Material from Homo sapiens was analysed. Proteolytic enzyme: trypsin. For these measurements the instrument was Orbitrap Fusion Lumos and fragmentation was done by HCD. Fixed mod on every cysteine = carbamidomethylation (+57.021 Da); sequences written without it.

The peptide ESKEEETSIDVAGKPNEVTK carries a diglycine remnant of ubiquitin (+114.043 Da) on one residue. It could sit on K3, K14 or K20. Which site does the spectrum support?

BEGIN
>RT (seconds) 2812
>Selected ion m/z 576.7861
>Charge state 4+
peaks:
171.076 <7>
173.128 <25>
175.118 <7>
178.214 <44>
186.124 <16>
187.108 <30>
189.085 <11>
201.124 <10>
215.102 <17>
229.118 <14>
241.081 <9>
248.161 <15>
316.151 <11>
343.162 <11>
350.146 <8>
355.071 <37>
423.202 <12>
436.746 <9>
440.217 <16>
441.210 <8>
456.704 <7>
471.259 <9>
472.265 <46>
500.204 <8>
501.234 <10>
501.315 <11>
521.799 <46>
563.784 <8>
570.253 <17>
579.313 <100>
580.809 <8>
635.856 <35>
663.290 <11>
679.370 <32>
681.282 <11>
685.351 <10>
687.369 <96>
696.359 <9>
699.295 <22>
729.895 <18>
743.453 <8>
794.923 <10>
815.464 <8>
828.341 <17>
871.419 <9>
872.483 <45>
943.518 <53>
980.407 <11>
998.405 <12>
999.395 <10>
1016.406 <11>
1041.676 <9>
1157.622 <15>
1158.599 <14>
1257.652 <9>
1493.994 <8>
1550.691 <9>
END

Site: K3. Peptide: ESK(gg)EEETSIDVAGKPNEVTK. The signal assigned to y9++ at 472.265, y11++ at 579.313 and y9 at 943.518 is compatible with K3 and not with K14. Checked against y11++ at 579.313, y6 at 687.369 and y9 at 943.518: K3 fits, no fit for K20.

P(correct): 99%
Peak assignments: 248.161 is y2; 687.369 is y6; 815.464 is y7; 872.483 is y8; 436.746 is y8++; 943.518 is y9; 472.265 is y9++; 521.799 is y10++; 1157.622 is y11; 579.313 is y11++; 635.856 is y12++; 679.370 is y13++; 729.895 is y14++; 441.210 is b3-H2O; 570.253 is b4-H2O; 699.295 is b5-H2O; 828.341 is b6-H2O; 189.085 is a2; 173.128 is internal SI-CO; 186.124 is internal GK; 187.108 is internal DV-CO; 201.124 is internal SI; 215.102 is internal DV; 229.118 is internal ID; 316.151 is internal SID; 343.162 is internal NEV; 440.217 is internal PNEV; 501.234 is internal K(gg)EE